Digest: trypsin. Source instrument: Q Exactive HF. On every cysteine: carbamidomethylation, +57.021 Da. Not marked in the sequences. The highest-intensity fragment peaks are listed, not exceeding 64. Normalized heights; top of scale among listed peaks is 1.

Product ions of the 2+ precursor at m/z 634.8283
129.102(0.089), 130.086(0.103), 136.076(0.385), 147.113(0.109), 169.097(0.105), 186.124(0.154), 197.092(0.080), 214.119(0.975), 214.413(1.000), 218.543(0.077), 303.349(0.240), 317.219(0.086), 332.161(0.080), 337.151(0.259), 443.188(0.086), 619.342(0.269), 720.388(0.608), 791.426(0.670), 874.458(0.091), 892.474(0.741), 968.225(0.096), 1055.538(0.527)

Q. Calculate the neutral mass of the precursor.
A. 1267.642 Da [(m/z − 1.00728) × 2].

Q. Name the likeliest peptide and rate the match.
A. VNYTATGSGTGIK
Assignment confidence: 99%

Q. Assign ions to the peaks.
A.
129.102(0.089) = y(1)-H2O, 130.086(0.103) = y(1)-NH3, 136.076(0.385) = Imm-Y, 147.113(0.109) = y(1), 169.097(0.105) = ?, 186.124(0.154) = a(2), 197.092(0.080) = b(2)-NH3, 214.119(0.975) = b(2), 214.413(1.000) = ?, 218.543(0.077) = ?, 303.349(0.240) = ?, 317.219(0.086) = y(3), 332.161(0.080) = ?, 337.151(0.259) = ?, 443.188(0.086) = ?, 619.342(0.269) = y(7), 720.388(0.608) = y(8), 791.426(0.670) = y(9), 874.458(0.091) = y(10)-H2O, 892.474(0.741) = y(10), 968.225(0.096) = ?, 1055.538(0.527) = y(11)

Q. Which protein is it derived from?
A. Phosphate-binding protein (pstS, B9L7X3, Nautilia profundicola), residues 46 to 58.